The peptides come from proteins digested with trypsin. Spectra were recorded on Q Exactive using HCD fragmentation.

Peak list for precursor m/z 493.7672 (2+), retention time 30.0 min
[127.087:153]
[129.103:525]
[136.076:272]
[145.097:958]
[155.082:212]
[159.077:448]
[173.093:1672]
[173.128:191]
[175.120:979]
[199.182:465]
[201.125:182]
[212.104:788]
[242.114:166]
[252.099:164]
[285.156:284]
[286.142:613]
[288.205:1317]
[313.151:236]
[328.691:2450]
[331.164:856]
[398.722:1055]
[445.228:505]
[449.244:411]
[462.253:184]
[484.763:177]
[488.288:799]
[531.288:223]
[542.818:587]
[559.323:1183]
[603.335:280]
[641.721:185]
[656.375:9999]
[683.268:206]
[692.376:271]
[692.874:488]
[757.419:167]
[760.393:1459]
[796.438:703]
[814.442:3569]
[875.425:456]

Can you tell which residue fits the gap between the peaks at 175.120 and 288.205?
The residue matching the gap of 113.085 is leucine or isoleucine (L/I), residue mass 113.084.

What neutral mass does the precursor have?
Result 985.520 Da; calc: (m/z − 1.00728) × 2.

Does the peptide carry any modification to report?
The answer is no.

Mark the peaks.
175.120 [y1]; 288.205 [y2]; 488.288 [y4]; 559.323 [y5]; 656.375 [y6]; 328.691 [y6(2+)]; 757.419 [y7]; 814.442 [y8]; 173.093 [b2]; 331.164 [b4]; 796.438 [y8-H2O]; 398.722 [y8-H2O(2+)]; 449.244 [y9-H2O(2+)]; 155.082 [b2-H2O]; 212.104 [b3-H2O]; 313.151 [b4-H2O]; 145.097 [a2]; 484.763 [precursor-H2O(2+)]; 159.077 [internal-TG]

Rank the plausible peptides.
ATGTPAAELR
Confidence: very strong, 99%

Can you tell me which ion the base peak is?
Peak at m/z 656.375, assigned y6: the last 6 residues (PAAELR), charge 1+.

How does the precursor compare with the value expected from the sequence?
The expected m/z is 493.7669, making the error +0.6 ppm.